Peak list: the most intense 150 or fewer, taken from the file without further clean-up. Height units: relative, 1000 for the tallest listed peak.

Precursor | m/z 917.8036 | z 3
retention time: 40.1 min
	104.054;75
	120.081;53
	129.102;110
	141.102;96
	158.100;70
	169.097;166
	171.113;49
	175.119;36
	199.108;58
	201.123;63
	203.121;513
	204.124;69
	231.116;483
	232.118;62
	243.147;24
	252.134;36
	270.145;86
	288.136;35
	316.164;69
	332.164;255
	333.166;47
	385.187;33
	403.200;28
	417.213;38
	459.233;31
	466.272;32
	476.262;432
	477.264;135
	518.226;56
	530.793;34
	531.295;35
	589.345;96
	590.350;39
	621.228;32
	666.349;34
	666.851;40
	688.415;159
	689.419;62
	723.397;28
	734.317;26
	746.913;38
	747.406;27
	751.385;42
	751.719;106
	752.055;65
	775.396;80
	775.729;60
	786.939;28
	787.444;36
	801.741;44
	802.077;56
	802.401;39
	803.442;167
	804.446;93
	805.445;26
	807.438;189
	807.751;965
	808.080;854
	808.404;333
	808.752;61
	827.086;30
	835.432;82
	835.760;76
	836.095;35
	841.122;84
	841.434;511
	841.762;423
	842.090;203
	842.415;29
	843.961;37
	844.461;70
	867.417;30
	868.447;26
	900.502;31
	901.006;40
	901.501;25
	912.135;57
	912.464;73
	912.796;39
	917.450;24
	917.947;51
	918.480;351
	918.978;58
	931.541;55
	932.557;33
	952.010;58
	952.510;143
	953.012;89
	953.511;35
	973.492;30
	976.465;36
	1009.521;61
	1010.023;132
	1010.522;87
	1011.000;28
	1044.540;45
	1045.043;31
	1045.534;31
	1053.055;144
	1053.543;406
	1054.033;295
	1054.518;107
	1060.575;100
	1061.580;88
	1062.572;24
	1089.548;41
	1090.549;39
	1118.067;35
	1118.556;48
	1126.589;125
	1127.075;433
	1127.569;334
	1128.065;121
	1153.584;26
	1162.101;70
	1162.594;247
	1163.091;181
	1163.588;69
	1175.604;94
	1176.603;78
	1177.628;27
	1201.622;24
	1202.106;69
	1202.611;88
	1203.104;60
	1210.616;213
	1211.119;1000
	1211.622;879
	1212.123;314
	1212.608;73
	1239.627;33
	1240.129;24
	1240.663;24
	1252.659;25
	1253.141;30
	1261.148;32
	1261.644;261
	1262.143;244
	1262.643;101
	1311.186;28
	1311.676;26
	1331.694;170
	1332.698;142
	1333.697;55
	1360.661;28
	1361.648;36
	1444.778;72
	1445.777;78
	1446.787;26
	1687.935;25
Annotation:
| m/z | ion |
|---|---|
| 175.119 | y1 +R |
| 476.262 | y4 +PFG |
| 589.345 | y5 +I |
| 688.415 | y6 +V |
| 803.442 | y7 +D |
| 931.541 | y8 +K |
| 466.272 | y8^2 |
| 1060.575 | y9 +E |
| 530.793 | y9^2 |
| 1175.604 | y10 +D |
| 1331.694 | y12 +GV |
| 666.349 | y12^2 |
| 1444.778 | y13 +L |
| 786.939 | y14^2 +K |
| 843.961 | y15^2 +N |
| 900.502 | y16^2 +I |
| 952.010 | y17^2 +C |
| 1009.521 | y18^2 +D |
| 1162.101 | y21^2 +AFS |
| 1210.616 | y22^2 +P |
| 1261.148 | y23^2 +T |
| 231.116 | b2 +MV |
| 332.164 | b3 +T |
| 459.233 | y4-17 |
| 1118.067 | y20-17^2 |
| 1153.584 | y21-17^2 |
| 1201.622 | y22-18^2 |
| 1202.106 | y22-17^2 |
| 203.121 | a2 |
| 252.134 | internal TPA-18 |
| 270.145 | internal TPA |
| 316.164 | internal PAF |
| 403.200 | internal PAFS |
| 417.213 | internal TPAF |
| 518.226 | internal PAFSD |
| 104.054 | imm M |
| 120.081 | imm F |
| 204.124 | a2 iso1 |
| 232.118 | b2 iso1 |
| 333.166 | b3 iso1 |
| 477.264 | y4 iso1 |
| 531.295 | y9^2 iso1 |
| 590.350 | y5 iso1 |
| 666.851 | y12^2 iso1 |
| 689.419 | y6 iso1 |
| 787.444 | y14^2 iso1 |
| 804.446 | y7 iso1 |
| 805.445 | y7 iso2 |
| 844.461 | y15^2 iso1 |
| 901.006 | y16^2 iso1 |
| 901.501 | y16^2 iso2 |
| 1010.023 | y18^2 iso1 |
| 1010.522 | y18^2 iso2 |
| 1061.580 | y9 iso1 |
| 1176.603 | y10 iso1 |
| 1202.611 | y22-17^2 iso1 |
| 1203.104 | y22-17^2 iso2 |
| 1332.698 | y12 iso1 |
| 1333.697 | y12 iso2 |
| 1445.777 | y13 iso1 |
| 1446.787 | y13 iso2 |
Leading candidate: MVTPAFSDCINKLGVDEKDVIPFGR
Posterior probability: 99%
Modified residues: none; Elemental formula: C122H195N31O37S2; Source protein: Formate--tetrahydrofolate ligase (fhs, B2UN63); Location: 18-42; Protein's organism: Akkermansia muciniphila

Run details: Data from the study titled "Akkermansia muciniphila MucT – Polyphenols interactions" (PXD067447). Source organism: Akkermansia muciniphila ATCC BAA-835. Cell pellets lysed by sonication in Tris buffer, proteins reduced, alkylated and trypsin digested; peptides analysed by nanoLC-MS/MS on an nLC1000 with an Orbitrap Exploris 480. The sample: strain: MucT (ATCC BAA-835); material: cells; medium: basal medium; treatment: vehicle control; time: 21 h. Enzymatic digestion was performed using trypsin. Note that the data were acquired on Orbitrap Exploris 480 with HCD fragmentation.